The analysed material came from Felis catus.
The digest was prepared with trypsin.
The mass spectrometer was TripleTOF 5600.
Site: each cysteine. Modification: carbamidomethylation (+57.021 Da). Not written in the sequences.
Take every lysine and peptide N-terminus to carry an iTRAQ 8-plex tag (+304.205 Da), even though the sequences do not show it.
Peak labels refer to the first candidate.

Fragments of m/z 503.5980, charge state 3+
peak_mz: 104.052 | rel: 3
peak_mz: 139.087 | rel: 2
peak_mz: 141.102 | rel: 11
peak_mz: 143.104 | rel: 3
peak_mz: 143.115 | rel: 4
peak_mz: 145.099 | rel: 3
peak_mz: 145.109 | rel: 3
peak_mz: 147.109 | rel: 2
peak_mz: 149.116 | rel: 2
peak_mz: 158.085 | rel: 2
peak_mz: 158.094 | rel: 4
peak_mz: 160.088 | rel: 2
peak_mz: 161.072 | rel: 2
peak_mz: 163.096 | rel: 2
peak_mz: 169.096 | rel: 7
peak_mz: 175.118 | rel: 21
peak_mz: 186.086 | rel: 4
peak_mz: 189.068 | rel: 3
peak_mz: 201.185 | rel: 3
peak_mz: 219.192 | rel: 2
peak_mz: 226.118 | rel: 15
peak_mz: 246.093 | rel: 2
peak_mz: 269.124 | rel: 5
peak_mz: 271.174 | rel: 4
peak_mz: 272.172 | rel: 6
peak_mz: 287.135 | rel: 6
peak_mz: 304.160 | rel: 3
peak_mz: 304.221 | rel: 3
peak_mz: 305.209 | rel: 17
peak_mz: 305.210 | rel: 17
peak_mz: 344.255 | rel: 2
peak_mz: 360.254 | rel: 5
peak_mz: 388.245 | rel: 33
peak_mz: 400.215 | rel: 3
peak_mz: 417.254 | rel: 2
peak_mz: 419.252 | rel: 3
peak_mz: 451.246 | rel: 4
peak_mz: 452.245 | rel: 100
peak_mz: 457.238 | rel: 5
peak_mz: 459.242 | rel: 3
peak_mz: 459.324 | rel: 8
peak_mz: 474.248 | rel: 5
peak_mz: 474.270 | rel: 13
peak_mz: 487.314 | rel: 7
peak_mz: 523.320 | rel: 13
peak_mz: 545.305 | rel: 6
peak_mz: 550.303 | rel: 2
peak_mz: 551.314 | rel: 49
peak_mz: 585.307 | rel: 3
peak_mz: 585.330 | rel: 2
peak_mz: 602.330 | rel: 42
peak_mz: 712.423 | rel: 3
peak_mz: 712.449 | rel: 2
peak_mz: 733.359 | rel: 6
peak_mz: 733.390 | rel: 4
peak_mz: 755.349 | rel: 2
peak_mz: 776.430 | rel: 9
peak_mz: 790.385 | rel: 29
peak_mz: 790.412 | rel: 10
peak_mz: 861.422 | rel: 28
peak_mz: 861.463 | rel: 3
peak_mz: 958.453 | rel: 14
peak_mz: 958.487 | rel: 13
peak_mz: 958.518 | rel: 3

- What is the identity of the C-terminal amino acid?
  R, that is, arginine.

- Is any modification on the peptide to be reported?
  Yes, it bears oxidation on M1.

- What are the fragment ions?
  175.118 y1 +R, 304.160 y2 +E, 474.270 y4 +GL, 545.305 y5 +A, 602.330 y6 +G, 733.359 y7 +M, 790.385 y8 +G, 861.422 y9 +A, 958.487 y10 +P, 452.245 b1 +M(+15.99), 551.314 b2 +V, 776.430 b5 +PAG, 158.094 y1-NH3, 287.135 y2-NH3, 400.215 y3-NH3, 457.238 y4-NH3, 585.307 y6-NH3, 487.314 b2-CH4SO, 712.423 b5-CH4SO, 523.320 a2, 141.102 int. PA-CO, 161.072 int. GM-CO, 169.096 int. PA, 186.086 int. GAG, 189.068 int. GM, 226.118 int. PAG, 104.052 imm(M), 305.210 tag ion

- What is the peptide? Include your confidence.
  M(+15.99)VPAGMGAGLER
Chance of being right: 99%

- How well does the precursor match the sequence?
  We calculate m/z 503.6004, so the error is -4.8 ppm.

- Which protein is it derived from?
  RRM domain-containing protein (HNRNPM, A0ABI7ZIK1), residues 583 to 594.

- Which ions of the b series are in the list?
  b1, b2 and b5.

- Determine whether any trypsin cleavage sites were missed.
  Count: 0.